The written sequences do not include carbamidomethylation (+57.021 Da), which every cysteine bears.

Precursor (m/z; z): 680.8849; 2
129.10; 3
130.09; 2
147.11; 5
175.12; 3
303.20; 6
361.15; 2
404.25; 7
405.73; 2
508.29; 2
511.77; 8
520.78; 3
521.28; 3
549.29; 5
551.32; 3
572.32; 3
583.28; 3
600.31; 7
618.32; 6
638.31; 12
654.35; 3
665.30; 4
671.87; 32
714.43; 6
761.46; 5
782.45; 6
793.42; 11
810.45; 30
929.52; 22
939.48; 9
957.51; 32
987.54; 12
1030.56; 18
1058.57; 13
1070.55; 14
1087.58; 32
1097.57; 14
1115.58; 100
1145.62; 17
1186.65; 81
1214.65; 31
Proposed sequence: QSVREPLFTGVK
Confidence: very high
Modified residues: none
Elemental formula: C61H101N17O18
Error: +3.1 ppm
Share of listed intensity explained: 82%
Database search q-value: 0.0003
Residues whose order the peaks leave open: Q1-E5, P6-L7
Peaks accounted for: 1115.58: b10 | 1186.65: a11 | 1087.58: a10 | 957.51: b8 | 671.87: precursor-H2O^2 | 1214.65: b11 | 810.45: b7 | 929.52: a8 | 1030.56: a9 | 1097.57: b10-H2O | 1058.57: b9 | 793.42: b7-NH3 | 600.31: b5 | 404.25: y4 | 303.20: y3 | 761.46: y7 | 549.29: b10-H2O^2 | 147.11: y1 | 521.28: b9-NH3^2 | 129.10: y1-H2O | 583.28: b5-NH3 | 551.32: y5 | 520.78: b9-H2O^2 | 572.32: a5 | 405.73: b7^2 | 130.09: y1-NH3

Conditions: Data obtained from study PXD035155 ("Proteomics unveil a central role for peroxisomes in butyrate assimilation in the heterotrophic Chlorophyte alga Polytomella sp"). The biological material was derived from Polytomella sp. SAG 198.80. Experimental condition: strain: SAG 198.80; material: cells; medium: HAP medium with acetate (1 gC/L); time: exponential growth phase. The peptides result from digestion with trypsin. Note that the instrument was Q Exactive HF.